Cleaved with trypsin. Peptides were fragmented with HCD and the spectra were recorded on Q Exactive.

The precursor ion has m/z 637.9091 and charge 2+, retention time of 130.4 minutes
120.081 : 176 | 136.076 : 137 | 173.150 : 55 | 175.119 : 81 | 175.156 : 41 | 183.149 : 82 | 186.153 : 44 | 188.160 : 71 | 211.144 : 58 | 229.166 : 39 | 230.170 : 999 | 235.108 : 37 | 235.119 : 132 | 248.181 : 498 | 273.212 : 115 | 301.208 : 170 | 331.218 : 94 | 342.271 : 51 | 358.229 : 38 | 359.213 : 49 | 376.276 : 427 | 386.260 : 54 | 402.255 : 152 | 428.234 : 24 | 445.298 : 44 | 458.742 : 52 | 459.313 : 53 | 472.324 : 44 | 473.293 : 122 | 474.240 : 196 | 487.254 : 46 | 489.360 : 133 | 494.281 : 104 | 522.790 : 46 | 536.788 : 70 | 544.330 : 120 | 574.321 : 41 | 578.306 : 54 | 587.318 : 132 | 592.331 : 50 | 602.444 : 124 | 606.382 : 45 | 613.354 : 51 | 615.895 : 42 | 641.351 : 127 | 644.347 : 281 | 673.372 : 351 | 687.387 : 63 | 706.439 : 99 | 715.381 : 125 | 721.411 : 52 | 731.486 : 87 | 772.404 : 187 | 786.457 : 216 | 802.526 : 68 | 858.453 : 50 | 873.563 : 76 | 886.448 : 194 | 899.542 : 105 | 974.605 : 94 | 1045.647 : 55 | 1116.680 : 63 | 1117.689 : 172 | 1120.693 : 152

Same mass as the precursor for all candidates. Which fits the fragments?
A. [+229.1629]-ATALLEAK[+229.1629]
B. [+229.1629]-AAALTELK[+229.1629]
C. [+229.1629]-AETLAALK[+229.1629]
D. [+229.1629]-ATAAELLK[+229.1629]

D

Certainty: 0.99
Labelled peaks:
  376.276 y1
  489.360 y2
  602.444 y3
  731.486 y4
  802.526 y5
  873.563 y6
  974.605 y7
  301.208 b1
  402.255 b2
  473.293 b3
  544.330 b4
  673.372 b5
  786.457 b6
  899.542 b7
  273.212 a1
  445.298 a3
  230.170 intact tag